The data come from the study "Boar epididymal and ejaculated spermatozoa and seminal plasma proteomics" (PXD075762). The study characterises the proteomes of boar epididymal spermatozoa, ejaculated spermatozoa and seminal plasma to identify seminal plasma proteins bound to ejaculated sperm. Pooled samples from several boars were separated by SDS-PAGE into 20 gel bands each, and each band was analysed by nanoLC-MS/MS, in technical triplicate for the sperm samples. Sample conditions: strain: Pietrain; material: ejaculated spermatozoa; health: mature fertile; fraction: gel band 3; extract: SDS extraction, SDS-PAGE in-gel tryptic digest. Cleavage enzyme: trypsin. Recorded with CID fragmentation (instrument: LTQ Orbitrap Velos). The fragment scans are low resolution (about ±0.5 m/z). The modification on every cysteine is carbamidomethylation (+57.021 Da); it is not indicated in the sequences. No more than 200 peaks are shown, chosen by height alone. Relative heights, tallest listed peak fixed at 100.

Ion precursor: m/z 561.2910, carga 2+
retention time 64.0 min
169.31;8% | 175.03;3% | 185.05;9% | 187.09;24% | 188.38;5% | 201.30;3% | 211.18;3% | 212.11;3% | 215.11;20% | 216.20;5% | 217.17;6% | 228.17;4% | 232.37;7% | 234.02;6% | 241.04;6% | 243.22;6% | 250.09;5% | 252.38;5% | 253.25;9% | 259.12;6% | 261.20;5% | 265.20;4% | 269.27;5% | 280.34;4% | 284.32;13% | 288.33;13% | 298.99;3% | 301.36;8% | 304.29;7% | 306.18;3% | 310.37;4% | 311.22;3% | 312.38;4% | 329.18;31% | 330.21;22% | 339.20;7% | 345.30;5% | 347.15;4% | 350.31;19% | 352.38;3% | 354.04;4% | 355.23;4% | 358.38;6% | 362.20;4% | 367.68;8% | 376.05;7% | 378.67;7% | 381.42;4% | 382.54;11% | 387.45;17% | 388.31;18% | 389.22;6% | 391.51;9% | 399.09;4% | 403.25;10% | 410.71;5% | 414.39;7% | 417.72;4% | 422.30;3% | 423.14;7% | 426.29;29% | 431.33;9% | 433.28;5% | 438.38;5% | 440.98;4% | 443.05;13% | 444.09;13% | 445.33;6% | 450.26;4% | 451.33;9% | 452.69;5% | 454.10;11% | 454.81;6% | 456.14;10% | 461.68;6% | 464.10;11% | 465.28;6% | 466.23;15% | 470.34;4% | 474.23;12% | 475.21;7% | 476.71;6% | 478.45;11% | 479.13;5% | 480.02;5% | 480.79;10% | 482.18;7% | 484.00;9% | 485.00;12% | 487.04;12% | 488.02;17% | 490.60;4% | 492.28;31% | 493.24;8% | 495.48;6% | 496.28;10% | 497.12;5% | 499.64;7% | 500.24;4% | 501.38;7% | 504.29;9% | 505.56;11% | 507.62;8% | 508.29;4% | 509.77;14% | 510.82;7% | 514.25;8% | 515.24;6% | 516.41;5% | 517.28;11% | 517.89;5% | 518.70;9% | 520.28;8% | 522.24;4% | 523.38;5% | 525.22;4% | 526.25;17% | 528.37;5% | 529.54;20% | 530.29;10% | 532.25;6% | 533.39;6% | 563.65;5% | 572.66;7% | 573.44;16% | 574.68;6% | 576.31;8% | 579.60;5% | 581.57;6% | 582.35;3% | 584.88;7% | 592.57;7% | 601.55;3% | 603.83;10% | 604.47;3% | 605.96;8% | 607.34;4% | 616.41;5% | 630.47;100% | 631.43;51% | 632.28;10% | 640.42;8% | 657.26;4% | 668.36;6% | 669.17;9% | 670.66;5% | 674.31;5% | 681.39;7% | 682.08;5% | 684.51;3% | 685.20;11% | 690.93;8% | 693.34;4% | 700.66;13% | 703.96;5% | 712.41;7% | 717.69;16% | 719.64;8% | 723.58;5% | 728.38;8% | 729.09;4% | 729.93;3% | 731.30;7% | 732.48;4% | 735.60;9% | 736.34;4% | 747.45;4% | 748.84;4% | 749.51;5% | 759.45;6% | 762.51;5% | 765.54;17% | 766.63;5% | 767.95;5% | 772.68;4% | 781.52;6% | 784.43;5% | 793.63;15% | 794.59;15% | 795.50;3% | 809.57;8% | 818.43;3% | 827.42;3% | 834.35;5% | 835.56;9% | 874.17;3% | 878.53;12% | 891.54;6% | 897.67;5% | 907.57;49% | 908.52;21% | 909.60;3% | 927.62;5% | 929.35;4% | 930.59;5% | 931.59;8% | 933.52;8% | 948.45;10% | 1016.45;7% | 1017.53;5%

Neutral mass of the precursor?
The m/z less the proton mass (1.00728), all multiplied by 2, is 1120.567 Da.

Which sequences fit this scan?
DVNYGWVIR
How sure: 0.99

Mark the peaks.
288.33 = y2 | 387.45 = y3 | 573.44 = y4 | 630.47 = y5 | 793.63 = y6 | 907.57 = y7 | 215.11 = b2 | 329.18 = b3 | 492.28 = b4 | 532.25 = b5-NH3 | 493.24 = b4 isotope | 631.43 = y5 isotope | 908.52 = y7 isotope

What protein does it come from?
Cytochrome b (MT-CYB, P24964), residues 72 to 80 (other genes whose proteins hold it: 9).